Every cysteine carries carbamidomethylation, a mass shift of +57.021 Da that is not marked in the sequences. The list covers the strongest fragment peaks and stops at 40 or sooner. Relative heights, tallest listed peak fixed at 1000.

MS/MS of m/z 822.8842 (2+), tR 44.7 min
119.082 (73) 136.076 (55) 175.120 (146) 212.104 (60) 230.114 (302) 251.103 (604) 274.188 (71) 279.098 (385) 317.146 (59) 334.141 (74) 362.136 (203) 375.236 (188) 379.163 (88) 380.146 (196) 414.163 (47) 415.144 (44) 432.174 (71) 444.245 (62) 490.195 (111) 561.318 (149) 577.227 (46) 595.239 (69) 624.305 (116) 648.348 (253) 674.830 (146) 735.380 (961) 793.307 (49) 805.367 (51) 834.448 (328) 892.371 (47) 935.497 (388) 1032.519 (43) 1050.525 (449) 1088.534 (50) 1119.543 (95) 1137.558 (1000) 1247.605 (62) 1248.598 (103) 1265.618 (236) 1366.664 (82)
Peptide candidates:
* DYTQSDTVSSWTVR, very high, 99%
Modifications: none
Monoisotopic mass: 1643.7427 Da
Explained intensity: 94%
Backbone bonds with an ion: 12 of 13
Protein: Interleukin-18 receptor accessory protein (IL18RAP, O95256)
Residues: 222-235
Protein's organism: Homo sapiens
Fragment assignments: imm. Y 136.08, y1 175.12, internal-TQ-H2O 212.10, internal-TQ 230.11, a2 251.10, y2 274.19, b2 279.10, internal-TQS 317.15, b3-H2O 362.14, y3 375.24, b3 380.15, internal-TQSD 432.17, b4-H2O 490.20, y4 561.32, b5-H2O 577.23, b5 595.24, y11-H2O²⁺ 624.31, y5 648.35, y12-H2O²⁺ 674.83, y6 735.38, b7-H2O 793.31, y7 834.45, b8-H2O 892.37, y8 935.50, y9-H2O 1032.52, y9 1050.53, y10-H2O 1119.54, y10 1137.56, y11-H2O 1247.61, y11-NH3 1248.60, y11 1265.62, y12 1366.66

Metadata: Species of origin: Homo sapiens. How were the ions fragmented? By HCD.